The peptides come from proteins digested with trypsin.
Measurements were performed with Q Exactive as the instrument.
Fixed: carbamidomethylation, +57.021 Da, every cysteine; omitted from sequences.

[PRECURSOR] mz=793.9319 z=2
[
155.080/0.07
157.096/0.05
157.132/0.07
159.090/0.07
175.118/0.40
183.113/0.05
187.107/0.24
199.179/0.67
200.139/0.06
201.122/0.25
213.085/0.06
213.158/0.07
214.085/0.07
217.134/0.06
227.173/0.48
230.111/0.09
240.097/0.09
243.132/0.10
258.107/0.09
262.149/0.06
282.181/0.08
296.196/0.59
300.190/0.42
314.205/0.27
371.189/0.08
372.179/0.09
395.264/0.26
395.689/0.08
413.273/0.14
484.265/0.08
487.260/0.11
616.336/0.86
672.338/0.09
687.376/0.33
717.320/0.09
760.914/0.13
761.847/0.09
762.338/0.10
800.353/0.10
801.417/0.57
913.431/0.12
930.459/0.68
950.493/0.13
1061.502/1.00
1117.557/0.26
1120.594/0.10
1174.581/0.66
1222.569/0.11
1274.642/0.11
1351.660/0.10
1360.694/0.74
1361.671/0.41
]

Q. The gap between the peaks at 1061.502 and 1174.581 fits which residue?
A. The gap amounts to 113.079; the matching residue is leucine or isoleucine (L/I) at residue mass 113.084.

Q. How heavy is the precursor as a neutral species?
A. 1585.849 Da, calculated as (m/z − 1.00728) × 2.

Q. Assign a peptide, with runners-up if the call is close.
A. IISVLMENAPGSLSR (very high)

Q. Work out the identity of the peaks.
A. int PG (155.080), y_1 (175.118), int IS-H2O (183.113), int SV (187.107), a_2 (199.179), int IS (201.122), int VL (213.158), b_2 (227.173), y_2 (262.149), int ISV-H2O (282.181), b_3-H2O (296.196), int ISV (300.190), b_3 (314.205), b_4-H2O (395.264), b_4 (413.273), y_6 (616.336), y_13-NH3^2 (672.338), y_7 (687.376), y_8 (801.417), y_9-NH3 (913.431), y_9 (930.459), y_10 (1061.502), y_11 (1174.581)

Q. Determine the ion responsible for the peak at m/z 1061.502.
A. For m/z 1061.502, the assignment is y_10: the last 10 residues (MENAPGSLSR), charge 1+.

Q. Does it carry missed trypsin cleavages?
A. It has none.

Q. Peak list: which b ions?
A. b2, b3 and b4.

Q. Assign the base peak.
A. The peak at m/z 1061.502 is y_10: the last 10 residues (MENAPGSLSR), charge 1+.